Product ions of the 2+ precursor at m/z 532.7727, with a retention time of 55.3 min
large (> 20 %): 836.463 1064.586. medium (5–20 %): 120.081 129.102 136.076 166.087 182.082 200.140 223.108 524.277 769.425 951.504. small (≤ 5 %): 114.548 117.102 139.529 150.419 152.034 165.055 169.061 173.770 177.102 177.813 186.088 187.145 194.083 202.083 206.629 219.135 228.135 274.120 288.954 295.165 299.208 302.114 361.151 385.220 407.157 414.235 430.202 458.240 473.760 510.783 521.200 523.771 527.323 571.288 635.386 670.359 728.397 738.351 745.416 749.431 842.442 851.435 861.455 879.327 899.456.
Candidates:
1) AKVDLNSNGF: confident, 99%
Formula: C46H73N13O16; Backbone bonds with an ion: 7 of 9; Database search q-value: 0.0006; Source protein: Plastin-3 (PLS3, P13797); Organism: Homo sapiens; Precursor neutral mass: 1063.531 Da; Stretches of unproven order: A1-K2, N6-S7
Fragment matches: [(120.081, "immonium F"), (200.140, "b2+"), (223.108, "y2+"), (166.087, "y1+"), (527.323, "b5+"), (414.235, "b4+"), (521.200, "y5-NH3+"), (407.157, "y4-NH3+"), (899.456, "b9+"), (842.442, "b8+"), (728.397, "b7+"), (523.771, "precursor-H2O++"), (299.208, "b3+")]

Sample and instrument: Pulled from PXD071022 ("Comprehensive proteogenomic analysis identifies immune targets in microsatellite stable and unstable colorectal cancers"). The biological material was derived from Homo sapiens. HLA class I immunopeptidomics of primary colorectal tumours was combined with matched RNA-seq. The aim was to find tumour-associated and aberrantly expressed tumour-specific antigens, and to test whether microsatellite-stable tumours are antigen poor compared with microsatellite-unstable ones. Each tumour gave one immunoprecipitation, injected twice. Recorded for this sample: material: primary tumor tissue (colon); clinical group: colorectal adenocarcinoma; extract: HLA class I peptides (W6/32 immunoprecipitation). Sample preparation did not include digestion with a protease. Measurements were performed with Orbitrap Ascend as the instrument.